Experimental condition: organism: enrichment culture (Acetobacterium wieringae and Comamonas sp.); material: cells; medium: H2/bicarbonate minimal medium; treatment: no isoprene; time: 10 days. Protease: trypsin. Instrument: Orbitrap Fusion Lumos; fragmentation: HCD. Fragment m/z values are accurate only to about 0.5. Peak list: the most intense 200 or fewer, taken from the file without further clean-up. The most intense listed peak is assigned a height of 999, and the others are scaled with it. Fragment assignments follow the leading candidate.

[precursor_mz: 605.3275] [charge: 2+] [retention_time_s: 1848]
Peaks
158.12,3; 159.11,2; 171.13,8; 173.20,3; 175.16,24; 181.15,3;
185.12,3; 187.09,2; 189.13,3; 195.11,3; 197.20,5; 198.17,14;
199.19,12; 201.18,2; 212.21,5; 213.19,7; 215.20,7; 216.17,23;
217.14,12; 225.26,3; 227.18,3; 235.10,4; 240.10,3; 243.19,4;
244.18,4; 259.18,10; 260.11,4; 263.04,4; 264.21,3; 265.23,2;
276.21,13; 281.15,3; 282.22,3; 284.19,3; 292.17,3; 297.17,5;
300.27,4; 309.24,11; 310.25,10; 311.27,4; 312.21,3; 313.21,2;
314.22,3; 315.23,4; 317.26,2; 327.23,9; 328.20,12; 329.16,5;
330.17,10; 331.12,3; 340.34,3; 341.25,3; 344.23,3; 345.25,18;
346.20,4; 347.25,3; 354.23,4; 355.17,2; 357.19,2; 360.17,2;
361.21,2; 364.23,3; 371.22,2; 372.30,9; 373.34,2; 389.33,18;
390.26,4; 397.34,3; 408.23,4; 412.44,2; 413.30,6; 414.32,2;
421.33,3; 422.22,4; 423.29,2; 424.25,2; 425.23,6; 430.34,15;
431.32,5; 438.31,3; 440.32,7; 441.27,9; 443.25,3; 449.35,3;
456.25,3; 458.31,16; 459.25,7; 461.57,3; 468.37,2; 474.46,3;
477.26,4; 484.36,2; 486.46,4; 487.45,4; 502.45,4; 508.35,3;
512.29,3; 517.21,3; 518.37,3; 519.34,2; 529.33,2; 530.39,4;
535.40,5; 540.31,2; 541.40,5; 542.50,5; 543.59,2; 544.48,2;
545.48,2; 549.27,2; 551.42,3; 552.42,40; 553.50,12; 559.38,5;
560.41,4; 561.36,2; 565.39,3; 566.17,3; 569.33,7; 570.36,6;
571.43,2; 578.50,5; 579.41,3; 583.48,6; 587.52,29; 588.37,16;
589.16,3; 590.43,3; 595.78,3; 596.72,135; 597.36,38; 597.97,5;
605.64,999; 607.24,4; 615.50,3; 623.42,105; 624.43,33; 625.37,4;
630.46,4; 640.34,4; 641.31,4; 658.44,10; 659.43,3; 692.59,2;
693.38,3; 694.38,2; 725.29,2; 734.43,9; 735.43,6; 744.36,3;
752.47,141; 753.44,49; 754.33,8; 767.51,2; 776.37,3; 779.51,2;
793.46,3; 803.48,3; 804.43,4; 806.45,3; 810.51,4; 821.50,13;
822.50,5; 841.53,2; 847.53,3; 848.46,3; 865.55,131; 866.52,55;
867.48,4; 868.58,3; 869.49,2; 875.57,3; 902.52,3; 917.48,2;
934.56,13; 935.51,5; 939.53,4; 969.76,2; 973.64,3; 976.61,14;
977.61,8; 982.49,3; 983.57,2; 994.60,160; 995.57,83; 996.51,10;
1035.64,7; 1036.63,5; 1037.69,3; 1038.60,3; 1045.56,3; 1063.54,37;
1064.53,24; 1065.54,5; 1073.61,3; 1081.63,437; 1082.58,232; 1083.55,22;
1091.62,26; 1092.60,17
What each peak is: y1 +R at 175.16 | y2 +T at 276.21 | y3 +L at 389.33 | y4 +Y at 552.42 | y5 +A at 623.42 | y6 +E at 752.47 | y7 +L at 865.55 | y8 +E at 994.60 | y9 +S at 1081.63 | b2 +KS at 216.17 | b3 +E at 345.25 | b4 +L at 458.31 | b6 +EA at 658.44 | b7 +Y at 821.50 | b8 +L at 934.56 | y2-NH3 at 259.18 | y3-NH3 at 372.30 | y8-H2O at 976.61 | y9-H2O at 1063.54 | b2-H2O at 198.17 | b3-H2O at 327.23 | b3-NH3 at 328.20 | b4-NH3 at 441.27 | a4 at 430.34 | parent-H2O^2 at 596.72 | y3-NH3 M+1 at 373.34 | y3 M+1 at 390.26 | y4 M+1 at 553.50 | y5 M+1 at 624.43 | b6 M+1 at 659.43 | y6 M+1 at 753.44 | b7 M+1 at 822.50 | y7 M+1 at 866.52 | b8 M+1 at 935.51 | y8-H2O M+1 at 977.61 | y8 M+1 at 995.57 | y9 M+1 at 1082.58
Candidate sequences:
1. KSELEAYLTR [0.99]
Matched intensity: 52%
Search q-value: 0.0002
Observed mass: 1208.640 Da
Residues whose order the peaks leave open: none